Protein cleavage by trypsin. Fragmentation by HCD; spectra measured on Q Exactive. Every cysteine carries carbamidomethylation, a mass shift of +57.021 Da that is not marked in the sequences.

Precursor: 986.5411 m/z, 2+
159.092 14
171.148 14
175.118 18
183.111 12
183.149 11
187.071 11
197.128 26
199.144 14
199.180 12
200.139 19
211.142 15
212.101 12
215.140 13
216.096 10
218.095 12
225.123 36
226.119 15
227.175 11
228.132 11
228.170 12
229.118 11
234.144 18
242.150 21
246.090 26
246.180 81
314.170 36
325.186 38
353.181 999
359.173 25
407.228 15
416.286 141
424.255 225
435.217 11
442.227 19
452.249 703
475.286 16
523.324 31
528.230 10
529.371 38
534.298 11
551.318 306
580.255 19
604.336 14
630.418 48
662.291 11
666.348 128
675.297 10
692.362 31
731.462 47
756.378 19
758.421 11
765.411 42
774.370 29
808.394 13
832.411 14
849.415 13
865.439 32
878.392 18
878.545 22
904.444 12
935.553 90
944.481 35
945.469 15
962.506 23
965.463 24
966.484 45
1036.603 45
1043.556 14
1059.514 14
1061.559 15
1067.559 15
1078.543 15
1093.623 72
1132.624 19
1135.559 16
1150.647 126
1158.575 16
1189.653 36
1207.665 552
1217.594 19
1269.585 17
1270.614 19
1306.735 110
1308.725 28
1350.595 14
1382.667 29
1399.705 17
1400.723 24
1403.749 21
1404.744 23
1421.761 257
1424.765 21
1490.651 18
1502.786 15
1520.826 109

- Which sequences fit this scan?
  (pyro)-QLQVVDVGGGTGFTTLGIVK
Confidence: confident, 99%

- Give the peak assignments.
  [(171.15, "VV-CO internal"), (197.13, "a2"), (199.14, "VV internal"), (200.14, "QV-CO internal"), (215.14, "TL internal"), (216.10, "GGT internal"), (225.12, "b2"), (228.13, "QV internal"), (228.17, "y2-H2O"), (242.15, "LQ internal"), (246.18, "y2"), (314.17, "VVD internal"), (325.19, "a3"), (353.18, "b3"), (416.29, "y4"), (424.26, "a4"), (442.23, "QVVD internal"), (452.25, "b4"), (523.32, "a5"), (529.37, "y5"), (551.32, "b5"), (604.34, "y13++"), (630.42, "y6"), (666.35, "b6"), (731.46, "y7"), (765.41, "b7"), (935.55, "y9"), (1036.60, "y10"), (1093.62, "y11"), (1132.62, "y12-H2O"), (1150.65, "y12"), (1189.65, "y13-H2O"), (1207.67, "y13"), (1306.74, "y14"), (1403.75, "y15-H2O"), (1404.74, "y15-NH3"), (1421.76, "y15"), (1520.83, "y16")]

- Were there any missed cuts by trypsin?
  None.

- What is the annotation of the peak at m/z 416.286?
  Identity of m/z 416.286: y4 - the last 4 residues (GIVK), charge 1+.